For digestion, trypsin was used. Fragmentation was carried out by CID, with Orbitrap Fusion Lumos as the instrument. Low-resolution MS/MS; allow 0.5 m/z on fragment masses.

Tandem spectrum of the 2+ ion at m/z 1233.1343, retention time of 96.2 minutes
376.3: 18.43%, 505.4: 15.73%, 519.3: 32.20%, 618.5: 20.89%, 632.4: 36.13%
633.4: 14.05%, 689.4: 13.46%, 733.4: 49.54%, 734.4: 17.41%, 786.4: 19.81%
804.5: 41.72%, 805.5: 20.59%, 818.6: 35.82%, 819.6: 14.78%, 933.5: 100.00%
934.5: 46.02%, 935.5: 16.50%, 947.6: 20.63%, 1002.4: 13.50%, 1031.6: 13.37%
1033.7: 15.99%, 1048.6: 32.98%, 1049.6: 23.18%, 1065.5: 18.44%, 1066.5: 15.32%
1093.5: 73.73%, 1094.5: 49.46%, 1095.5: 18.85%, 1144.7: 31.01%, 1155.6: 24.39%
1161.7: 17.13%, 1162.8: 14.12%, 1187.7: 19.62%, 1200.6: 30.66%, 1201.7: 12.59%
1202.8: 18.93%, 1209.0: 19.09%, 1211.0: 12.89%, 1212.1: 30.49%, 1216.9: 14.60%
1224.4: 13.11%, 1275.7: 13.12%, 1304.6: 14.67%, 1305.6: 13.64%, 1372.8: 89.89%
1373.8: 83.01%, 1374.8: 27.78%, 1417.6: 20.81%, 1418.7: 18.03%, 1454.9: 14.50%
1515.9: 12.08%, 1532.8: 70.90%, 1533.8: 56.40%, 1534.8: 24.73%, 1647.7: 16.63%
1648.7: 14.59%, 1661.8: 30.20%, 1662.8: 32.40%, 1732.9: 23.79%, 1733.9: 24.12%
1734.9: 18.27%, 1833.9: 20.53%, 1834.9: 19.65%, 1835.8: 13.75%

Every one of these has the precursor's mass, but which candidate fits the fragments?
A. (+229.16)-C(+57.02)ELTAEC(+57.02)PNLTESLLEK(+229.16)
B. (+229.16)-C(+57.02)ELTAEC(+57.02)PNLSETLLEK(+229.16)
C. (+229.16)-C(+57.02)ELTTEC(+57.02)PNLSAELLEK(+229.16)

It is A, (+229.16)-C(+57.02)ELTAEC(+57.02)PNLTESLLEK(+229.16). Per candidate, the matched b and y ions number 23 for A, 20 for B and 10 for C.

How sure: confident, 99%
Marked peaks: {"376.3": "y1 +K(+229.16)", "505.4": "y2 +E", "618.5": "y3 +L", "818.6": "y5 +SL", "947.6": "y6 +E", "1048.6": "y7 +T", "1161.7": "y8 +L", "1275.7": "y9 +N", "1372.8": "y10 +P", "1532.8": "y11 +C(+57.02)", "1661.8": "y12 +E", "1732.9": "y13 +A", "1833.9": "y14 +T", "519.3": "b2 +(+229.16)-C(+57.02)E", "632.4": "b3 +L", "733.4": "b4 +T", "804.5": "b5 +A", "933.5": "b6 +E", "1093.5": "b7 +C(+57.02)", "1304.6": "b9 +PN", "1417.6": "b10 +L", "1647.7": "b12 +TE", "1031.6": "y7-NH3", "1144.7": "y8-NH3", "1515.9": "y11-NH3", "786.4": "b5-H2O", "1065.5": "a7", "1224.4": "precursor-H2O 2+", "633.4": "b3 M+1", "734.4": "b4 M+1", "805.5": "b5 M+1", "819.6": "y5 M+1", "934.5": "b6 M+1", "1049.6": "y7 M+1", "1094.5": "b7 M+1", "1162.8": "y8 M+1", "1305.6": "b9 M+1", "1373.8": "y10 M+1", "1418.7": "b10 M+1", "1533.8": "y11 M+1", "1648.7": "b12 M+1", "1662.8": "y12 M+1", "1733.9": "y13 M+1", "1834.9": "y14 M+1"}